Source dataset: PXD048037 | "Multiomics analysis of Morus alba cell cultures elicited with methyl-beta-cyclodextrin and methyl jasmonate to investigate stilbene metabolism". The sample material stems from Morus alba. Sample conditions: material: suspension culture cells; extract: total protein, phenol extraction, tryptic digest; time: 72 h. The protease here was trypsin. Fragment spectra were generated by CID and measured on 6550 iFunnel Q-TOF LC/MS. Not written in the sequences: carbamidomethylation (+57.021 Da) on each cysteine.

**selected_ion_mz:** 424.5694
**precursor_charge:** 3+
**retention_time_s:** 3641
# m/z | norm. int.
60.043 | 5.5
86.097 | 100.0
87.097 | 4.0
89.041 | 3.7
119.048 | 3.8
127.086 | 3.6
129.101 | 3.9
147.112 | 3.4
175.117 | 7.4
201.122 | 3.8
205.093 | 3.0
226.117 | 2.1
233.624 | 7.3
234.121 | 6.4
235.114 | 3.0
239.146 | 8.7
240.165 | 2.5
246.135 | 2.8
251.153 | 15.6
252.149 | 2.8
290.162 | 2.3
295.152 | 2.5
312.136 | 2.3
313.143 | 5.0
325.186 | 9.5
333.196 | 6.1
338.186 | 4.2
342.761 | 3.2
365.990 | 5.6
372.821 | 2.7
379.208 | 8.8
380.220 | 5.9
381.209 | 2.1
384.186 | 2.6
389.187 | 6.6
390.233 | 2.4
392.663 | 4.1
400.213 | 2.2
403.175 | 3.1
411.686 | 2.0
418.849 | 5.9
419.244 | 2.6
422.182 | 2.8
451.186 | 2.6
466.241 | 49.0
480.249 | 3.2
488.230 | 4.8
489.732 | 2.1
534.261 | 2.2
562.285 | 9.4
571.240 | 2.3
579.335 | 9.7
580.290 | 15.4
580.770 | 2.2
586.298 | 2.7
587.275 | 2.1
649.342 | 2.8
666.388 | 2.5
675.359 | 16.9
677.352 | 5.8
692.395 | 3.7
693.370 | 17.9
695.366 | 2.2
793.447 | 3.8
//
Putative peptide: IHPMTIISGFR
Confidence: 0.99
Modifications: none
Elemental formula: C58H94N16O14S
Calculated mass: 1270.6856 Da
Precursor error: +0.6 ppm
Bond coverage: 7 of 10
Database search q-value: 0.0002
Precursor neutral mass: 1270.686 Da
Peak assignments: 60.043 [imm S], 86.097 [imm L/I], 175.117 [y1], 201.122 [internal IS], 233.624 [y4++], 251.153 [b2], 290.162 [y5++], 338.186 [b6-H2O++], 379.208 [y3], 466.241 [y4], 562.285 [b5-H2O], 579.335 [y5], 580.290 [b5], 675.359 [b6-H2O], 693.370 [b6], 793.447 [y7]